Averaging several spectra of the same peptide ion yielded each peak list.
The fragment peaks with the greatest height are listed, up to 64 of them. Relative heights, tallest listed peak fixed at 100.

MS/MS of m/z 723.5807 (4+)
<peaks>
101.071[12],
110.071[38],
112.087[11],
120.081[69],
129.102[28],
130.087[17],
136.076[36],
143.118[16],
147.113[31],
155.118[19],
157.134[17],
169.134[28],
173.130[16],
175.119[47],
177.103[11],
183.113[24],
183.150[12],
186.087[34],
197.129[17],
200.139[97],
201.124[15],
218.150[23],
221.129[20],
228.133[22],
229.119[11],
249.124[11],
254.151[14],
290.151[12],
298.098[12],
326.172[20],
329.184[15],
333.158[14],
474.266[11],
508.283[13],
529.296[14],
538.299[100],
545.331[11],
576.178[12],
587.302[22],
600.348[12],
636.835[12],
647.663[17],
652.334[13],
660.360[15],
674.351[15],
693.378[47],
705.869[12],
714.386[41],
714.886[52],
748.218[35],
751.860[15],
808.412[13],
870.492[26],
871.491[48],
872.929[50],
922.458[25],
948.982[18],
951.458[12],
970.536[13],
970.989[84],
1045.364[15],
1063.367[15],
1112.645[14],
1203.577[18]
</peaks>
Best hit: HC(cam)M(ox)MN(deam)GLDSIGLTLQHDDAIAAYEAK
Match probability: 45%
Also possible: HC(cam)MM(ox)N(deam)GLDSIGLTLQHDDAIAAYEAK (45%)
The fragments leave the site open.
Protein's organism: Escherichia coli
Fragment ions (first sequence):
- 200.139: y2-18
- 110.071: immonium H
- 136.076: immonium Y
- 748.218: b6
- 147.113: y1
- 129.102: y1-18
- 218.150: y2
- 1203.577: y11
- 130.087: y1-17
- 329.184: y3-18
- 1045.364: b9-18
- 201.124: y2-17
- 1063.367: b9
- 652.334: y6
- 576.178: b4
- 951.458: y9
- 101.071: immonium Q
- 298.098: b2

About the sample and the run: Origin (species): Escherichia coli. Frag. method: HCD.